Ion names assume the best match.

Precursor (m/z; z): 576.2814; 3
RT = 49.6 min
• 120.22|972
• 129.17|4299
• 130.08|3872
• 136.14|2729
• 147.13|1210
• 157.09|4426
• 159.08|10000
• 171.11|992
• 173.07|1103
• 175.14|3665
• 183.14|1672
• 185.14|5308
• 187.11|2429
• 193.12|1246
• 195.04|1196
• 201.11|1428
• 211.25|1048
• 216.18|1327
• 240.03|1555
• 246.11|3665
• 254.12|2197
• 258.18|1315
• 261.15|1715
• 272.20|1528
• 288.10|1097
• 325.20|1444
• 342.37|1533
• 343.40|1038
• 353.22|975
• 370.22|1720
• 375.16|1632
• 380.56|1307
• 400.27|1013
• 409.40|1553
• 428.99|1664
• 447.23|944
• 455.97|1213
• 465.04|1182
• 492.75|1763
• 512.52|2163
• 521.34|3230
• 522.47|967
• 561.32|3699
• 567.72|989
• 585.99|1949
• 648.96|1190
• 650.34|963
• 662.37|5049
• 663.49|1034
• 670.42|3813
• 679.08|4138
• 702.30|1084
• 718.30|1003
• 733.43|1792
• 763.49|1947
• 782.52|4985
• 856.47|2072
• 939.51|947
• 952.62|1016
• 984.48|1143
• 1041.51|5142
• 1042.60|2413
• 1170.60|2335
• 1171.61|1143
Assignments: 175.14 = y1 | 246.11 = y2 | 375.16 = y3 | 561.32 = y4 | 662.37 = y5 | 400.27 = y6²⁺ | 856.47 = y7 | 984.48 = y9 | 492.75 = y9²⁺ | 1041.51 = y10 | 521.34 = y10²⁺ | 1170.60 = y11 | 585.99 = y11²⁺ | 679.08 = y12²⁺ | 185.14 = b2 | 272.20 = b3 | 465.04 = b10²⁺ | 254.12 = b3-H2O | 353.22 = b4-H2O | 157.09 = a2 or y1-H2O | 159.08 = Imm-W | 663.49 = y5 13C | 1042.60 = y10 13C | 1171.61 = y11 13C
Peptide call: LASVWEGGAGHTWEAR 99%
Mods: none | Monoisotopic mass: 1725.8223 Da | Cleavages seen: 13 of 15 | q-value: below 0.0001 | Measured neutral mass: 1725.822 Da | Order not shown by the fragments: L1-A2, G8-A9

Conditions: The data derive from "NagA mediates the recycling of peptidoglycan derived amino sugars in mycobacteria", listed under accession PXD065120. Species: Mycolicibacterium smegmatis. Sample conditions: material: whole cells; medium: Middlebrook 7H9; time: mid-exponential phase (OD600 0.8); genotype: wild type. The proteins were cleaved with trypsin. Mass spectrometer used: Orbitrap Fusion. The fragment scans are low resolution (about ±0.5 m/z).